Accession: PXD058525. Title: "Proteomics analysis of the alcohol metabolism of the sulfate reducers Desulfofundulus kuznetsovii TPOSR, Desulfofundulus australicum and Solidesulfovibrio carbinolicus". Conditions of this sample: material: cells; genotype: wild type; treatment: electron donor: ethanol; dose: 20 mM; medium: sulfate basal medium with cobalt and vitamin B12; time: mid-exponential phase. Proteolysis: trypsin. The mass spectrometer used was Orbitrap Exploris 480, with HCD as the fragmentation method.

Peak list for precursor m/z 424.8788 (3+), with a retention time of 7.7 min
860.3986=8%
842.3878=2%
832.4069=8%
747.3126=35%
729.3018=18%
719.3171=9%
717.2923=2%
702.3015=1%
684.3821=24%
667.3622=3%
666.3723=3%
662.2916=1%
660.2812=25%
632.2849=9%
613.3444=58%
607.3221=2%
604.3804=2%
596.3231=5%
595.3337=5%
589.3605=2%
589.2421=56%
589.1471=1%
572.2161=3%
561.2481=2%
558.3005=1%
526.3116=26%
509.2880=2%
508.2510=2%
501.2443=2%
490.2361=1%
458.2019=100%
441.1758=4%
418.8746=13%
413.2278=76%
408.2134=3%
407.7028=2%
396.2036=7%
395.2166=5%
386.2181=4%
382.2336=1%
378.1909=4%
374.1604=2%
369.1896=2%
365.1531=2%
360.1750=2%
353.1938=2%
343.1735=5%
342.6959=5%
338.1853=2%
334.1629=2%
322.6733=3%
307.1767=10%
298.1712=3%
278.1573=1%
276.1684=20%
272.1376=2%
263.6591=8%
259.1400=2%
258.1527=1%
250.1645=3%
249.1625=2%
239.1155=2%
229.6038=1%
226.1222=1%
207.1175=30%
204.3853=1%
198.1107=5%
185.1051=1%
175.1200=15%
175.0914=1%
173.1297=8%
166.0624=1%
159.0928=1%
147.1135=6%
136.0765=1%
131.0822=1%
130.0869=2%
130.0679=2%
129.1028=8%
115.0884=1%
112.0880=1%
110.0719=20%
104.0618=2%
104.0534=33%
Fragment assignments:
m/z 175.1200: y1
m/z 276.1684: y2
m/z 413.2278: y3
m/z 207.1175: y3²⁺
m/z 526.3116: y4
m/z 263.6591: y4²⁺
m/z 613.3444: y5
m/z 307.1767: y5²⁺
m/z 684.3821: y6
m/z 342.6959: y6²⁺
m/z 408.2134: y7²⁺
m/z 501.2443: y9²⁺
m/z 272.1376: b2
m/z 343.1735: b3
m/z 458.2019: b4
m/z 229.6038: b4²⁺
m/z 589.2421: b5
m/z 660.2812: b6
m/z 747.3126: b7
m/z 374.1604: b7²⁺
m/z 860.3986: b8
m/z 259.1400: y2-NH3
m/z 395.2166: y3-H2O
m/z 396.2036: y3-NH3
m/z 198.1107: y3-H2O²⁺
m/z 509.2880: y4-NH3
m/z 595.3337: y5-H2O
m/z 596.3231: y5-NH3
m/z 298.1712: y5-H2O²⁺
m/z 666.3723: y6-H2O
m/z 667.3622: y6-NH3
m/z 441.1758: b4-NH3
m/z 572.2161: b5-NH3
m/z 729.3018: b7-H2O
m/z 365.1531: b7-H2O²⁺
m/z 842.3878: b8-H2O
m/z 561.2481: a5
m/z 632.2849: a6
m/z 719.3171: a7
m/z 832.4069: a8
m/z 418.8746: precursor-H2O³⁺
m/z 239.1155: HT internal
m/z 338.1853: SIH internal
m/z 104.0534: imm(M)
m/z 110.0719: imm(H)
m/z 112.0880: imm(R-NH3)
Call: RDADMASIHTR
Confidence in the match: 99%
Modified residues: none; Monoisotopic mass: 1271.6041 Da; Cleavages seen: 9 of 10; Residues whose order the peaks leave open: R1-D2